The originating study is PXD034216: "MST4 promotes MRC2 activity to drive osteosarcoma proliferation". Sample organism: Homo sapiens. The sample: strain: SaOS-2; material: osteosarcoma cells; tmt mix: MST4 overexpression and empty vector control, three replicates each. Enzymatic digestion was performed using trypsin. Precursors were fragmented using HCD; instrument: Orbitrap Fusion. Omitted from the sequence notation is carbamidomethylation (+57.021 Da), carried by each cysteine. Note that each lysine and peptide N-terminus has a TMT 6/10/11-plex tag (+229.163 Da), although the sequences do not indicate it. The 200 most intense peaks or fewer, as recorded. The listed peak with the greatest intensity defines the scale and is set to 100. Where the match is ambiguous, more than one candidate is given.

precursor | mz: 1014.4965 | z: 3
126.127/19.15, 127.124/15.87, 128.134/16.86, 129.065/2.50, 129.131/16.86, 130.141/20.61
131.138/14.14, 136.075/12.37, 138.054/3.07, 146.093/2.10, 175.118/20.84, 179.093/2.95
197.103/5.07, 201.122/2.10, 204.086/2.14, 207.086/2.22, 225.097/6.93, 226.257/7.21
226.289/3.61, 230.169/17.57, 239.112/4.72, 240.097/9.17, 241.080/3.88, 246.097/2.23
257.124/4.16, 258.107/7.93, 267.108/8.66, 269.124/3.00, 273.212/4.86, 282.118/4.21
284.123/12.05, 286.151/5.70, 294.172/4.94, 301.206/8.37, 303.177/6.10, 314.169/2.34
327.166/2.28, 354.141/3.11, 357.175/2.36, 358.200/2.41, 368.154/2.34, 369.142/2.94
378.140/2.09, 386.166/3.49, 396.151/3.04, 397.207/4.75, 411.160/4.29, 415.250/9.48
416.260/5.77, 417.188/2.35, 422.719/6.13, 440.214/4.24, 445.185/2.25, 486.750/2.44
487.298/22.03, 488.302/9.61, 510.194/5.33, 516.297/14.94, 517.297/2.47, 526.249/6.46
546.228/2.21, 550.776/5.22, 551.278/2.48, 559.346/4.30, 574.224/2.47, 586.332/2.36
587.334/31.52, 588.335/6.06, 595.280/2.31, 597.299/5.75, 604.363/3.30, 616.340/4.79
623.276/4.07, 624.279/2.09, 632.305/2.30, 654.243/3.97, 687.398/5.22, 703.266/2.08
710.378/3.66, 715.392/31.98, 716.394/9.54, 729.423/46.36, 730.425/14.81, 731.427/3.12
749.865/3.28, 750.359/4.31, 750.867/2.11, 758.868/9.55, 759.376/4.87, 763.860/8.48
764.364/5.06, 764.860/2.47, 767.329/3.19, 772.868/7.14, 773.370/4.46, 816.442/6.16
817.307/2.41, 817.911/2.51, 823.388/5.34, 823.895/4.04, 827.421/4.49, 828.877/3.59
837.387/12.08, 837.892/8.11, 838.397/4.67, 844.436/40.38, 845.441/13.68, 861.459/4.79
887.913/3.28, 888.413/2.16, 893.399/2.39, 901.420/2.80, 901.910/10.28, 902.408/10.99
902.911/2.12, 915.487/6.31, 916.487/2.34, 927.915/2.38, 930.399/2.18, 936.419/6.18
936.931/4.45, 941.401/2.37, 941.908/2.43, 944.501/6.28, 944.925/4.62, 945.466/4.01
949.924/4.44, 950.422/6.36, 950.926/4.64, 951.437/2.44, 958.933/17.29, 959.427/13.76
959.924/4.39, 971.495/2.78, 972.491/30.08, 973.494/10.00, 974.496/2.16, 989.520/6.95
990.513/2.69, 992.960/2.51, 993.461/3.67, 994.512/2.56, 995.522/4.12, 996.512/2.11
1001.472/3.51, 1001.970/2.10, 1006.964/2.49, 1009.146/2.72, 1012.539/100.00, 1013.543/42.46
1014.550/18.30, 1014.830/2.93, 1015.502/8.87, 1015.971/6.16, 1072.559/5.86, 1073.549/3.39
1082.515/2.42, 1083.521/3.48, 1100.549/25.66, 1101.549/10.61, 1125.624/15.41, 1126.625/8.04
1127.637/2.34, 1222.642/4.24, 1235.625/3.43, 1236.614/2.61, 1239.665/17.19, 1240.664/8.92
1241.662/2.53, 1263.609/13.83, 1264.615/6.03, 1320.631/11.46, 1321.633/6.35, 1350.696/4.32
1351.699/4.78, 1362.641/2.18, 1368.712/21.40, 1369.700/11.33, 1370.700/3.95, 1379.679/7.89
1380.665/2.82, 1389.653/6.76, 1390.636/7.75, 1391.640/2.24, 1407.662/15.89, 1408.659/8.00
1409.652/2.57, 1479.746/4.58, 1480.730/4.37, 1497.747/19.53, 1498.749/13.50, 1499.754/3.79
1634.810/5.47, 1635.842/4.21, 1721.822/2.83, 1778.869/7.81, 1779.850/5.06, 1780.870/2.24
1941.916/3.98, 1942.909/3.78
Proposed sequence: ANTAQEQQYGSHEENLPADLEALQR [confident]
Modified residues: only the fixed ones | Intensity explained: 81% | Source protein: Gap junction gamma-1 protein (GJC1, P36383) | Protein positions: 316-340 | Species: Homo sapiens | Neutral mass: 3040.468 Da | Residues the ladder does not order: A18-D19
Peak assignments: 1012.539 y9, 729.423 y6, 1013.543 y9 isotope, 844.436 b6, 715.392 b5, 587.334 b4, 972.491 b7, 1100.549 b8, 487.298 y4, 1368.712 y12, 175.118 y1, 130.141 reporter ion, 1497.747 y13, 126.127 reporter ion, 1014.550 y9 2nd isotope, 230.169 intact tag, 958.933 b15++, 1239.665 y11, 128.134 reporter ion, 129.131 reporter ion, 1407.662 b11, 127.124 reporter ion, 1125.624 y10, 516.297 b3, 730.425 y6 isotope, 131.138 reporter ion, 1263.609 b9, 959.427 b15++ isotope, 845.441 b6 isotope, 1498.749 y13 isotope, 136.075 imm Y, 837.387 b13++, 284.123 PAD internal, 1320.631 b10, 902.408 b14++ isotope, 1101.549 b8 isotope, 901.910 b14++, 973.494 b7 isotope, 488.302 y4 isotope, 716.394 b5 isotope, 415.250 b2, 240.097 QE-H2O internal, 1240.664 y11 isotope, 267.108 HE internal, 763.860 b12-H2O++, 301.206 b1, 837.892 b13++ isotope, 1126.625 y10 isotope, 1408.659 b11 isotope, 258.107 QE internal, 1379.679 a11, 1778.869 y16, 1390.636 b11-NH3, 772.868 b12++, 225.097 SH internal, 1389.653 b11-H2O, 526.249 PADLE internal, 950.422 b15-NH3++, 1321.633 b10 isotope, 915.487 y8, 944.501 a7, 816.442 a6, 303.177 y2, 588.335 b4 isotope, 1264.615 b9 isotope, 1072.559 a8, 416.260 y3, 286.151 y2-NH3, 1634.810 y14, 510.194 HEEN internal, 687.398 a5, 197.103 SH-CO internal, 764.364 b12-H2O++ isotope, 273.212 a1, 616.340 y5, 1351.699 y12-H2O isotope, 397.207 LPAD internal, 239.112 HE-CO internal, 838.397 b13++ 2nd isotope, 950.926 b15-NH3++ isotope, 1479.746 y13-H2O, 773.370 b12++ isotope, 949.924 b15-H2O++, 959.924 b15++ 2nd isotope, 1480.730 y13-NH3, 1350.696 y12-H2O, 411.160 GSHE internal, 1222.642 y11-NH3, 282.118 GSH internal, 257.124 QQ internal, 995.522 y9-NH3, 1941.916 y17, 1499.754 y13 2nd isotope, 1942.909 y17 isotope, 828.877 b13-NH3++, 386.166 QEQ internal, 1083.521 b8-NH3, 1235.625 a9, 731.427 y6 2nd isotope, 354.141 SHE internal, 396.151 HEE internal, 1409.652 b11 2nd isotope, 1241.662 y11 2nd isotope, 817.911 y14++, 1006.964 b16-NH3++, 517.297 b3 isotope, 764.860 b12-H2O++ 2nd isotope, 893.399 b14-NH3++, 357.175 ENL internal, 314.169 LEA internal, 368.154 QEQ-H2O internal, 1127.637 y10 2nd isotope, 916.487 y8 isotope, 445.185 YGSH internal, 1391.640 b11-NH3 isotope, 207.086 SH-H2O internal, 974.496 b7 2nd isotope, 902.911 b14++ 2nd isotope, 378.140 HEE-H2O internal